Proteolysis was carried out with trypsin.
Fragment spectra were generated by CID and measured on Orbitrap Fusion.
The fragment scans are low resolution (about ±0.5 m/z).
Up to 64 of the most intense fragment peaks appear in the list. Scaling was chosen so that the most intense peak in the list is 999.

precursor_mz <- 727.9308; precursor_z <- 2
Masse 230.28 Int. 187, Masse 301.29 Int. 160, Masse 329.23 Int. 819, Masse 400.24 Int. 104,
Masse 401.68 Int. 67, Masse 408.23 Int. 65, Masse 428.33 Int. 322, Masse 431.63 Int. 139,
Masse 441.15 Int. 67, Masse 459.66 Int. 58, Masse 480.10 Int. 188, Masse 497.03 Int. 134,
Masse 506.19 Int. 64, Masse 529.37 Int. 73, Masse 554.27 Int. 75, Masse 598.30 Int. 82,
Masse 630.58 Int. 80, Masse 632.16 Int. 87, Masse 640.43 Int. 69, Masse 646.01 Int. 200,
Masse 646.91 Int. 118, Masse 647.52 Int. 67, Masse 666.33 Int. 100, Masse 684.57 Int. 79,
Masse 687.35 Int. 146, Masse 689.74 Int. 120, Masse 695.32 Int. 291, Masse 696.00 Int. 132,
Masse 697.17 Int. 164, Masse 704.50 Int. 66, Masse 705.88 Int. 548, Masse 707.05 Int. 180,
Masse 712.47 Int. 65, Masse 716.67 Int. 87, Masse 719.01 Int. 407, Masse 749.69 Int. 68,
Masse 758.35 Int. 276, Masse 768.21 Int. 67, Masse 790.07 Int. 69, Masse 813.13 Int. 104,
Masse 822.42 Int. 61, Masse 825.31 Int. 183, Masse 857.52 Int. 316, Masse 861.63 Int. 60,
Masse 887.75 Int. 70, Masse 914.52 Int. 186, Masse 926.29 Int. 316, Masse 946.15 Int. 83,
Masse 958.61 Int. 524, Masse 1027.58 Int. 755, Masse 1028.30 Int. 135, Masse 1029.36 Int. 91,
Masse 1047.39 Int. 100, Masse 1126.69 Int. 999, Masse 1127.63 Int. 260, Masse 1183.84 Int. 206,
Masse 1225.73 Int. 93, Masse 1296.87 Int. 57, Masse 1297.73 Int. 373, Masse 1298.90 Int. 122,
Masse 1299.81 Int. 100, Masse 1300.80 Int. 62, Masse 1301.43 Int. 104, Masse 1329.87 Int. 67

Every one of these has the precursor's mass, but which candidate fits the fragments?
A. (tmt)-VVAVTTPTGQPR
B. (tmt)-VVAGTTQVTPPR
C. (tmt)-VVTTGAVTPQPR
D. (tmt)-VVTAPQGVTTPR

(C)
Matching b and y ions: 8 for A, 7 for B, 18 for C and 11 for D.

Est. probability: 99%
What each peak is: a1 = 301.29; b1 = 329.23; y3 or a2 = 400.24; b2 = 428.33; y4 = 497.03; b3 = 529.37; y5 = 598.30; b4 = 630.58; b5 = 687.35; y6 = 697.17; precursor-H2O++ = 719.01; b6 = 758.35; y8 = 825.31; b7 = 857.52; y9 = 926.29; b8 = 958.61; y10 = 1027.58; y11 = 1126.69; y11 iso1 = 1127.63; b10 = 1183.84